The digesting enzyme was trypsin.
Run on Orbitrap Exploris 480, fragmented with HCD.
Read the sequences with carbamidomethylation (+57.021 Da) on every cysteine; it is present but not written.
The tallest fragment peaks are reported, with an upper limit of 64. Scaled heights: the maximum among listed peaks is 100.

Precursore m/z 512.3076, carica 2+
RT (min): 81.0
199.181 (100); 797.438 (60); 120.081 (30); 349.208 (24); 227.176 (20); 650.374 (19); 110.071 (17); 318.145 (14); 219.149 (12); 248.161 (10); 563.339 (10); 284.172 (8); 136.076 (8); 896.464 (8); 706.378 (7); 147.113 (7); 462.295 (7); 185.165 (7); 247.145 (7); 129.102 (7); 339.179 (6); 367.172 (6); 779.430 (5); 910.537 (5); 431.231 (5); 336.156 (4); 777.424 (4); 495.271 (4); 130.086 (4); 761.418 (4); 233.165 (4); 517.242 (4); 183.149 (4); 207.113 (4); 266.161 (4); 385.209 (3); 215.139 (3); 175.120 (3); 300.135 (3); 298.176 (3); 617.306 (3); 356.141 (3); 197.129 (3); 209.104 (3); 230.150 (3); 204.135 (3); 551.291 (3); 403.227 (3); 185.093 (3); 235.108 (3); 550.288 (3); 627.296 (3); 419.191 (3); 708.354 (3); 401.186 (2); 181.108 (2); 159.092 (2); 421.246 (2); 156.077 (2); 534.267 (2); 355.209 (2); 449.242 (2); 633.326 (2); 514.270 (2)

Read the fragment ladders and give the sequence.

The neutral mass is 1022.601 Da for the 2+ precursor at m/z 512.3076.

y fragments, read from the C-terminus, starting with one water and one proton (19.018):
y1 147.113: +128.095 = K
y2 248.161: +101.048 = T
y3 349.208: +101.047 = T
y4 462.295: +113.087 = L/I
y5 563.339: +101.044 = T
y6 650.374: +87.035 = S
y7 797.438: +147.064 = F
y8 910.537: +113.099 = L/I
Delta (MH+ - last y): 113.07 = L/I

LIFSTITTK is the matched peptide, and its calculated mass is 1022.601 Da. The masses do not tell L from I, so that choice is not read from the ladders.

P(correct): 99%
Ions assigned:
147.11  y1
248.16  y2
349.21  y3
462.30  y4
563.34  y5
650.37  y6
797.44  y7
910.54  y8
227.18  b2
129.10  y1-H2O
130.09  y1-NH3
230.15  y2-H2O
779.43  y7-H2O
199.18  a2
197.13  int TI-H2O
207.11  int FS-CO
215.14  int TI
235.11  int FS
318.15  int FST-H2O
336.16  int FST
449.24  int IFST
120.08  immonium F